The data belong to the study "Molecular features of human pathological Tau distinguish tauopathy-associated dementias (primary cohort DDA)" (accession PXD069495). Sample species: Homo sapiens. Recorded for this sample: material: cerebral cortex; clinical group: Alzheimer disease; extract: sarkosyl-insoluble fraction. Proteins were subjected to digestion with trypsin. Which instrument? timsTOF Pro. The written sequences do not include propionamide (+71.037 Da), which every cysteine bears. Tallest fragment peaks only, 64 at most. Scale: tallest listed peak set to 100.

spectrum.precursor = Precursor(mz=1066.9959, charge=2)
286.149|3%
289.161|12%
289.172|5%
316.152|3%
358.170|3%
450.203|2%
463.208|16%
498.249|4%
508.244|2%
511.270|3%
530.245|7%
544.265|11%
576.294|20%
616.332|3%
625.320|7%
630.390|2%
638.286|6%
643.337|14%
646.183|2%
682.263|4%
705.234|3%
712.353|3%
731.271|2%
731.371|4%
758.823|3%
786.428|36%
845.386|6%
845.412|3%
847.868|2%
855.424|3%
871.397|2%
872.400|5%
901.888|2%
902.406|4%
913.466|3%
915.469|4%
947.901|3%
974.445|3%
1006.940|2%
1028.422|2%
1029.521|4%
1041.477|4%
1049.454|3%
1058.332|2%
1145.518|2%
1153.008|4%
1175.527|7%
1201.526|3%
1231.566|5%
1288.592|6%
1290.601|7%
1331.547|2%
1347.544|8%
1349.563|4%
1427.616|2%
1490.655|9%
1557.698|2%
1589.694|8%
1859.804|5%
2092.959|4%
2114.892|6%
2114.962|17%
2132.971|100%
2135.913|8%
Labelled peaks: precursor+ at 2132.971, y6+ at 786.428, y4+ at 576.294, y3+ at 463.208, b6+ at 643.337, y2+ at 289.161, b5+ at 544.265, y13+ at 1490.655, y14+ at 1589.694, b13+ at 1347.544, b6-H2O+ at 625.320, b8+ at 845.386, y11+ at 1288.592, y10+ at 1231.566, y7+ at 915.469, y8+ at 1029.521, b9+ at 902.406, b3+ at 316.152, b7-H2O+ at 712.353, b15+ at 1557.698
First choice: SVELDVSDGSDNEPILCNR
Reliability: 99%
Molecular formula: C86H141N25O36S; Explained intensity: 63%; Cleavages seen: 11 of 18; Species: Homo sapiens; Residues the ladder does not order: S1-E3, L4-D5, S7-D8, S10-D11, P14-I15, N18-R19